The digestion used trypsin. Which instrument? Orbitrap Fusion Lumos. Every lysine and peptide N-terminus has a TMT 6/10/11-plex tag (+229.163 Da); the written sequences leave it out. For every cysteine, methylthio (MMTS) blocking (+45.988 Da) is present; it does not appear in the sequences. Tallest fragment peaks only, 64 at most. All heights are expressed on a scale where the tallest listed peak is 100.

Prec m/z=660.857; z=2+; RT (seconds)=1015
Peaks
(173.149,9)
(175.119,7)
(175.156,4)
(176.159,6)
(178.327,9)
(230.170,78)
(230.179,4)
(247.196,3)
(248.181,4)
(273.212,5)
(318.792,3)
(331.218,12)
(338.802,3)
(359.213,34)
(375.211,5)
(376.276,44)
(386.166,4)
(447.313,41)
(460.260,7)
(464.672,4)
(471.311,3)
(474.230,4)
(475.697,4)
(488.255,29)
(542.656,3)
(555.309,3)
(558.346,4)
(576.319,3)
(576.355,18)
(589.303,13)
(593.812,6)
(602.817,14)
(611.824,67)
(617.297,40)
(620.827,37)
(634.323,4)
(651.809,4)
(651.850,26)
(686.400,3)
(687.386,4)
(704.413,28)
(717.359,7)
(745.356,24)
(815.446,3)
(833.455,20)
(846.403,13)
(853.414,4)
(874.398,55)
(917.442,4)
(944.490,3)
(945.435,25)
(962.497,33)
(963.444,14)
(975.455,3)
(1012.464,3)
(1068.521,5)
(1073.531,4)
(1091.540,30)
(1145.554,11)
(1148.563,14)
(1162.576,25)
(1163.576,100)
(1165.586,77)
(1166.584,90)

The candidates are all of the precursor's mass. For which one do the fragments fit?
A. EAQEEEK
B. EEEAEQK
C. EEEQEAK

The answer is C.

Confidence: 99%
Peak identities: 230.170 is tag ion, 331.218 is a1, 359.213 is b1, 376.276 is y1, 447.313 is y2, 460.260 is a2, 488.255 is b2, 558.346 is y3-H2O, 576.355 is y3, 589.303 is a3, 617.297 is b3, 651.850 is prec-H2O 2+, 686.400 is y4-H2O, 687.386 is y4-NH3, 704.413 is y4, 717.359 is a4, 745.356 is b4, 815.446 is y5-H2O, 833.455 is y5, 846.403 is a5, 874.398 is b5, 917.442 is a6, 944.490 is y6-H2O, 945.435 is b6, 962.497 is y6